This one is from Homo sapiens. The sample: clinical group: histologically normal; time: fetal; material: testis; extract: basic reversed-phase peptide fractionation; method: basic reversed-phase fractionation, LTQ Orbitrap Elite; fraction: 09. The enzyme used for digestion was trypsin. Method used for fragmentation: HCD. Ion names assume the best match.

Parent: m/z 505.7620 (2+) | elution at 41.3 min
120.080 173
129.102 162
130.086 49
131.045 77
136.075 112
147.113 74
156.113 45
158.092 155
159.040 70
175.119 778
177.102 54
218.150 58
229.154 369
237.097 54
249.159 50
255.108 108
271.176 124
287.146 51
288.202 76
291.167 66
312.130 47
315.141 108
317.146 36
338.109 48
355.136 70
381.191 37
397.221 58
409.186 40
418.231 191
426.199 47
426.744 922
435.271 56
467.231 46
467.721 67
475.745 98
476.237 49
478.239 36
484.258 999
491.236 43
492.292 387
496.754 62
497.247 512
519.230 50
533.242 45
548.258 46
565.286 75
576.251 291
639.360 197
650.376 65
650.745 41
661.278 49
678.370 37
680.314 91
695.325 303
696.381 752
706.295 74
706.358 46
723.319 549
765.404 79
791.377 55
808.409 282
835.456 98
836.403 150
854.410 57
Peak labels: 175.119: y1 +R | 288.202: y2 +I | 435.271: y3 +F | 492.292: y4 +G | 639.360: y5 +F | 696.381: y6 +G | 426.744: y7(2+) +R | 159.040: b1 +[Carbamyl]-D | 315.141: b2 +R | 519.230: b4 +GF | 576.251: b5 +G | 723.319: b6 +F | 836.403: b7 +I | 158.092: y1-NH3 | 271.176: y2-NH3 | 835.456: y7-NH3 | 418.231: y7-NH3(2+) | 355.136: b3-NH3 | 706.295: b6-NH3 | 131.045: a1 | 287.146: a2 | 491.236: a4 | 548.258: a5 | 695.325: a6 | 808.409: a7 | 496.754: prec-H2O(2+) | 497.247: prec-NH3(2+) | 409.186: internal GFGF | 120.080: F immonium
Best candidate: [Carbamyl]-DRGFGFIR
Estimated confidence: firm
Elemental formula: C45H67N15O12 | Precursor mass error: +0.1 ppm | Bond coverage: 7 of 7 | Measured neutral mass: 1009.509 Da | Order not fixed by the main ion series: none